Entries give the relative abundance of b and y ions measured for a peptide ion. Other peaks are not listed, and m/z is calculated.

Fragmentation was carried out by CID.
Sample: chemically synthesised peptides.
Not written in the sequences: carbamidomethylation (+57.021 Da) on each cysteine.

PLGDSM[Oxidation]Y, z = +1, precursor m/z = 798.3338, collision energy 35
[383.193,100] [b4] [617.260,39] [b6] [470.225,29] [b5] [588.197,22] [y5] [701.281,22] [y6] [416.149,18] [y3]
[329.117,10] [y2] [268.166,6] [b3] [531.176,3] [y4]

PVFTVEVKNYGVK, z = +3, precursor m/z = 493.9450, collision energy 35
[642.353,100] [y11++] [404.240,32] [y7++] [691.888,21] [y12++] [518.295,8] [y9++] [580.309,8] [y5] [673.356,8] [b6]
[197.128,7] [b2] [568.819,7] [y10++] [772.424,6] [b7] [708.404,5] [y6] [466.266,4] [y4] [807.472,3] [y7]
[344.197,2] [b3] [354.706,2] [y6++] [445.245,2] [b4] [468.761,2] [y8++] [544.313,2] [b5] [667.361,2] [b12++]
[936.515,2] [y8] [303.203,1] [y3]

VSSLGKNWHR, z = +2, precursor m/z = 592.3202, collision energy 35
[499.270,100] [y8++] [797.417,99] [y6] [542.786,97] [y9++] [612.300,67] [y4] [1009.521,35] [b9] [455.754,31] [y7++]
[498.257,25] [y3] [740.395,24] [y5] [312.178,16] [y2] [910.501,16] [y7] [399.212,15] [y6++] [997.533,14] [y8]
[175.119,10] [y1] [572.340,8] [b6] [686.383,8] [b7] [872.462,8] [b8] [370.701,5] [y5++] [444.245,4] [b5]
[274.140,3] [b3] [387.224,3] [b4] [505.264,3] [b9++] [187.108,2] [b2] [1084.565,2] [y9]

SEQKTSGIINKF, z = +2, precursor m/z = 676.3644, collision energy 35
[944.505,100] [b9] [879.493,96] [y8] [831.421,80] [b8] [568.327,76] [y10++] [1058.548,59] [b10] [408.224,51] [y3]
[778.446,51] [y7] [521.308,48] [y4] [1007.588,36] [y9] [574.283,31] [b5] [294.181,29] [y2] [345.140,20] [b3]
[661.315,20] [b6] [504.298,19] [y9++] [691.414,19] [y6] [473.235,17] [b4] [593.825,12] [b11++] [632.848,12] [y11++]
[217.082,11] [b2] [634.392,9] [y5] [1135.647,8] [y10] [472.756,7] [b9++] [718.337,7] [b7] [529.777,4] [b10++]
[1186.643,4] [b11] [416.214,3] [b8++] [331.161,1] [b6++] [346.211,1] [y6++]

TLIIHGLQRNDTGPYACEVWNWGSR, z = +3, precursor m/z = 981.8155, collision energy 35
[1183.540,100] [y20++] [1252.070,100] [y21++] [876.530,35] [b8] [805.374,33] [y6] [1308.612,33] [y22++] [1193.516,31] [y9]
[1020.502,28] [b18++] [840.447,27] [b15++] [1155.029,24] [y19++] [875.965,23] [b16++] [904.442,20] [y7] [955.981,20] [b17++]
[631.354,18] [b11++] [1163.076,18] [b20++] [1220.097,16] [b21++] [1033.485,15] [y8] [1264.553,15] [y10] [1034.458,14] [y17++]
[1070.036,14] [b19++] [1098.487,14] [y18++] [899.386,13] [y15++] [619.295,12] [y5] [328.223,11] [b3] [578.366,11] [b5]
[1365.154,11] [y23++] [1682.738,11] [y14] [710.389,9] [b13++] [758.915,9] [b14++] [762.838,9] [y12++] [841.873,9] [y14++]
[748.472,7] [b7] [791.349,7] [y13++] [1419.770,7] [b13] [1427.616,7] [y11] [597.261,6] [y9++] [1146.674,6] [b10]
[1261.701,6] [b11] [1313.137,6] [b22++] [1524.669,6] [y12] [505.252,5] [y4] [516.819,5] [b9++] [573.841,5] [b10++]
[632.780,5] [y10++] [681.878,5] [b12++] [714.312,5] [y11++] [1341.648,5] [b23++] [1385.164,5] [b24++] [310.151,4] [y5++]
[1032.631,4] [b9] [1362.749,4] [b12] [1581.690,4] [y13] [635.388,3] [b6] [1421.696,3] [y24++] [318.197,2] [b6++]
[319.172,2] [y3] [403.191,2] [y6++] [438.769,2] [b8++] [441.307,2] [b4] [452.725,1] [y7++]

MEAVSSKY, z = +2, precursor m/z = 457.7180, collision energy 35
[654.346,100] [y6] [261.090,53] [b2] [484.240,48] [y4] [332.127,27] [b3] [583.309,24] [y5] [431.196,20] [b4]
[733.355,20] [b7] [783.388,16] [y7] [182.081,13] [y1] [397.208,9] [y3] [367.181,4] [b7++] [605.260,4] [b6]
[310.176,3] [y2] [518.228,3] [b5]

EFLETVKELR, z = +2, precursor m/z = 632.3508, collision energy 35
[288.203,100] [y2] [745.457,70] [y6] [874.499,56] [y7] [494.295,55] [y8++] [976.499,53] [b8] [545.341,43] [y4]
[567.830,38] [y9++] [417.246,32] [y3] [644.409,30] [y5] [987.583,26] [y8] [277.118,16] [b2] [373.232,13] [y6++]
[437.753,10] [y7++] [390.202,7] [b3] [519.245,7] [b4] [719.361,7] [b6] [1089.583,7] [b9] [847.456,5] [b7]
[620.293,3] [b5]

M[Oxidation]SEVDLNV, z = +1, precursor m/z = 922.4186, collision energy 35
[805.340,100] [b7] [691.297,76] [b6] [578.213,28] [b5] [463.186,20] [b4] [559.309,9] [y5] [364.117,8] [b3]
[688.351,8] [y6] [460.240,3] [y4]

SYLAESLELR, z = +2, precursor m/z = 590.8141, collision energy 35
[817.441,100] [y7] [746.404,88] [y6] [930.525,80] [y8] [617.362,59] [y5] [417.246,43] [y3] [364.187,42] [b3]
[251.103,40] [b2] [465.766,34] [y8++] [564.266,29] [b5] [435.224,28] [b4] [530.330,25] [y4] [288.203,18] [y2]
[764.383,15] [b7] [893.425,14] [b8] [651.298,13] [b6] [1006.509,11] [b9] [547.298,6] [y9++] [175.119,3] [y1]
[409.224,1] [y7++]

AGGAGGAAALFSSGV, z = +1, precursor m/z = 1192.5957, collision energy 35
[844.431,100] [b11] [931.463,87] [b12] [1018.495,85] [b13] [697.363,83] [b10] [1075.517,67] [b14] [584.279,31] [b9]
[1064.537,27] [y13] [680.361,25] [y7] [609.324,21] [y6] [751.398,20] [y8] [936.479,18] [y11] [513.242,16] [b8]
[879.457,13] [y10] [496.240,9] [y5] [822.436,7] [y9] [1007.516,5] [y12] [349.172,1] [y4]

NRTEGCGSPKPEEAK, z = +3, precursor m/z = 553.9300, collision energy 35
[721.820,100] [b13++] [476.235,63] [y4] [218.150,57] [y2] [862.347,43] [b8] [573.288,37] [y5] [544.251,34] [b10++]
[757.339,25] [b14++] [399.721,21] [y7++] [798.436,17] [y7] [501.242,12] [b4] [775.315,12] [b7] [471.748,8] [y9++]
[695.319,8] [y13++] [718.294,8] [b6] [271.151,7] [b2] [347.193,7] [y3] [592.777,7] [b11++] [885.468,7] [y8]
[942.489,7] [y9] [1087.495,7] [b10] [558.263,5] [b5] [657.299,5] [b12++] [351.195,4] [y6++] [359.650,4] [b6++]
[431.677,4] [b8++] [443.237,4] [y8++] [480.204,4] [b9++] [580.274,4] [y11++] [251.124,3] [b4++] [372.199,3] [b3]
[238.621,1] [y4++] [388.161,1] [b7++] [644.796,1] [y12++]

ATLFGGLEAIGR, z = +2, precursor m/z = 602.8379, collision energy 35
[772.431,100] [y8] [516.795,61] [y10++] [919.500,57] [y9] [545.304,41] [y5] [715.410,32] [y7] [416.262,24] [y4]
[973.535,24] [b10] [232.140,22] [y2] [345.224,16] [y3] [490.266,16] [b5] [433.245,15] [b4] [789.414,13] [b8]
[460.253,12] [y9++] [658.388,12] [y6] [660.372,11] [b7] [860.451,11] [b9] [567.319,9] [y11++] [1032.584,8] [y10]
[547.287,7] [b6] [286.176,6] [b3] [1030.557,4] [b11] [358.208,2] [y7++]

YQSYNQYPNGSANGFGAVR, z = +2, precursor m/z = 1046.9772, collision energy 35
[1146.565,100] [y12] [1309.628,25] [y13] [947.389,19] [b7] [784.326,8] [b6] [935.469,8] [y10] [1551.730,8] [y15]
[720.379,7] [y7] [901.416,7] [y17++] [606.336,6] [y6] [656.267,6] [b5] [791.416,6] [y8] [1437.687,5] [y14]
[402.246,4] [y4] [878.448,4] [y9] [857.900,3] [y16++] [1487.619,3] [b13] [1801.825,3] [y17] [549.314,2] [y5]
[1158.485,2] [b9] [1302.539,2] [b11] [1373.576,2] [b12] [1691.708,2] [b15] [1714.793,2] [y16] [1918.835,2] [b18]